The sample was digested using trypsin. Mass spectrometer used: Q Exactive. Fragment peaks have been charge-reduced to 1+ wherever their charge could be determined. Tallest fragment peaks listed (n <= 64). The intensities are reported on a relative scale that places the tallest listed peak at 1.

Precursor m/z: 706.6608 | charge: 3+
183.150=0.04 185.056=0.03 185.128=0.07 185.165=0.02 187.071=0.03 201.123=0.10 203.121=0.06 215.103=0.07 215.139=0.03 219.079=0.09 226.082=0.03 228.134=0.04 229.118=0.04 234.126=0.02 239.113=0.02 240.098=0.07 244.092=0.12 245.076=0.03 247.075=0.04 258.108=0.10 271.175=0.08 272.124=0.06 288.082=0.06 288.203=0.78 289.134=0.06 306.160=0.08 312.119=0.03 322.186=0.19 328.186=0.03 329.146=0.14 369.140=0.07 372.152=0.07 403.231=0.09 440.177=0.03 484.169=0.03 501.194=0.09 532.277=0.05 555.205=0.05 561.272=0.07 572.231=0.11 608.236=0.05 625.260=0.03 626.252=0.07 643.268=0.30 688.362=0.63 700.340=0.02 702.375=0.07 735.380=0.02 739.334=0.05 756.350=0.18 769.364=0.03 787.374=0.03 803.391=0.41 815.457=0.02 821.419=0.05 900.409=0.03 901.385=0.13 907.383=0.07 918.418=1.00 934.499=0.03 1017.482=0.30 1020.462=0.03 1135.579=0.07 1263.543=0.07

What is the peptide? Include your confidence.
- DQQEAALVDMVN[+0.9840]DGVEDLR	0.99

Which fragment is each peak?
185.128  internal AL
201.123  internal VE-CO
215.103  internal VD
219.079  internal DM-CO
226.082  b2-H2O
229.118  internal VE
240.098  internal QE-H2O
244.092  b2
245.076  internal ED
247.075  internal DM
258.108  internal QE
271.175  y2-NH3
272.124  internal EAA
288.082  internal N[+0.9840]DG
288.203  y2
328.186  internal LVD
329.146  internal QEA
372.152  b3
403.231  y3
484.169  b4-NH3
501.194  b4
532.277  y4
555.205  b5-NH3
572.231  b5
625.260  b6-H2O
643.268  b6
688.362  y6
739.334  b7-NH3
756.350  b7
803.391  y7
900.409  y8-H2O
901.385  y8-NH3
918.418  y8
1017.482  y9
1263.543  y11

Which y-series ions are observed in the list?
y2, y3, y4, y6, y7, y8, y9 and y11.

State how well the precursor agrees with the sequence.
Using the theoretical m/z of 706.6600, one obtains an error of +1.1 ppm.

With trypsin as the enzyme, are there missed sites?
None present.

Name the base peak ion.
Ion y8 is the peak at m/z 918.418: the last 8 residues (NDGVEDLR), charge 1+.